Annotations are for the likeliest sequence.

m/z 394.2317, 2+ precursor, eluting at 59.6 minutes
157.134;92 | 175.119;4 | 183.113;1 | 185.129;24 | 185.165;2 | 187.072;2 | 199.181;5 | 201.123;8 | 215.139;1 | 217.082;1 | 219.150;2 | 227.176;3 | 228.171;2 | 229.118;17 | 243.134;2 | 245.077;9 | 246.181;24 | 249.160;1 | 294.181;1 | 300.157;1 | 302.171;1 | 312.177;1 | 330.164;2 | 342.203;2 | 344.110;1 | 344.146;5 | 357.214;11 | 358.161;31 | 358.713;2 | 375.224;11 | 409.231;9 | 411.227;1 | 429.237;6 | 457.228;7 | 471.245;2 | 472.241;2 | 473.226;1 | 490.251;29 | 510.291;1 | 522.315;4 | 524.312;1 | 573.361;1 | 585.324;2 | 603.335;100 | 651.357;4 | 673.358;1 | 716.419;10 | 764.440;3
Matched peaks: a2 at 157.134, b2 at 185.129, internal LL-CO at 199.181, internal LD-CO at 201.123, internal DE-CO at 217.082, internal LL at 227.176, y2-H2O at 228.171, internal LD at 229.118, internal DE at 245.077, y2 at 246.181, y5++ at 302.171, internal LLD at 342.203, internal DEV at 344.146, y3-H2O at 357.214, internal LDE at 358.161, y6++ at 358.713, y3 at 375.224, internal LDEV at 457.228, internal LLDE at 471.245, y4-H2O at 472.241, y4-NH3 at 473.226, y4 at 490.251, y5-H2O at 585.324, y5 at 603.335, y6 at 716.419
Peptide call: ALLDEVK (high, 99%)
PTMs: none
Chemical formula: C35H62N8O12
Intensity explained: 88%
Cleavages seen: 5 of 6
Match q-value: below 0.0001

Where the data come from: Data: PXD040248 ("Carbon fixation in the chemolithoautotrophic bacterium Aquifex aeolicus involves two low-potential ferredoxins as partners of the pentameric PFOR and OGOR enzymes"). The sample comes from Aquifex aeolicus. Sample conditions: strain: VF5; material: cells; medium: SME mineral medium with thiosulfate under H2/CO2; time: late exponential phase; extract: total protein extract (5% SDS), S-Trap digestion. Proteins were proteolysed with trypsin. These are HCD spectra acquired on Q Exactive.